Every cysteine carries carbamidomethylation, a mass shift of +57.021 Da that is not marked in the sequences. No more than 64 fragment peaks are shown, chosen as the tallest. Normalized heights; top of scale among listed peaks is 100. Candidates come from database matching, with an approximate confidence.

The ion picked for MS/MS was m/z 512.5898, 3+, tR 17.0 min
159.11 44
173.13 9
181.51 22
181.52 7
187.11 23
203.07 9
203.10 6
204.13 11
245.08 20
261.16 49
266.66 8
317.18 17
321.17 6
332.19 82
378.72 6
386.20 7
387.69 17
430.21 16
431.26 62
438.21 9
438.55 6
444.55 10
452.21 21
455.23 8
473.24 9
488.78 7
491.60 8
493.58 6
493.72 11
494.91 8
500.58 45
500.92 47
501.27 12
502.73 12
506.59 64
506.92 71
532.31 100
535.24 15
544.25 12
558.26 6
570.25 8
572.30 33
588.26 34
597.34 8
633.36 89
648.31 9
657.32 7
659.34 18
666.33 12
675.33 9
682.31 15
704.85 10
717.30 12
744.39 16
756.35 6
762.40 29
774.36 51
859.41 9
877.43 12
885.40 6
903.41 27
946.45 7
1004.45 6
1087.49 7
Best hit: SVKGEASDETTVAGGK (confident, 99%)
Mods: none; Molecular formula: C62H106N18O27; Monoisotopic mass: 1534.7475 Da; Precursor error: +0.1 ppm; Backbone bonds with an ion: 11 of 15; Protein: Uncharacterized protein (CHLRE_13g573500v5, A8HSW0); Residues: 169-184; Taxon: Chlamydomonas reinhardtii
Fragment annotation: a(2) (159.11), b(2) (187.11), int. SD (203.07), int. TT (203.10), y(2) (204.13), int. DE (245.08), y(3) (261.16), y(6)++ (266.66), y(7)++ (317.18), b(7)-H2O++ (321.17), y(4) (332.19), int. KGEA (386.20), b(8)++ (387.69), y(9)-H2O++ (430.21), y(5) (431.26), b(9)++ (452.21), b(10)-H2O++ (493.72), b(5) (501.27), b(10)++ (502.73), parent-H2O+++ (506.59), parent-H2O+++ isotope (506.92), y(6) (532.31), b(11)-H2O++ (544.25), b(6) (572.30), y(7) (633.36), b(7) (659.34), y(14)-H2O++ (666.33), y(14)++ (675.33), y(8)-H2O (744.39), b(8)-H2O (756.35), y(8) (762.40), b(8) (774.36), y(9)-H2O (859.41), y(9) (877.43), b(9)-H2O (885.40), b(9) (903.41), y(10)-H2O (946.45), b(10) (1004.45), b(11)-H2O (1087.49)

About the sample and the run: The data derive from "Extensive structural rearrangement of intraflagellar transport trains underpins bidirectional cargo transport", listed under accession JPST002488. Sample: Chlamydomonas reinhardtii. The sample: strain: CC-4422 (dhc1b-3, mt+); genotype: dhc1b-3 temperature-sensitive dynein-2 heavy chain mutant; material: cilia; treatment: 34 °C for 10 hours, in situ DSSO cross-linking; medium: Tris-acetate-phosphate (TAP); extract: DSSO cross-linked peptides, size exclusion chromatography fraction; fraction: SEC B12. The protease here was trypsin. Mass spectrometer used: Orbitrap Eclipse.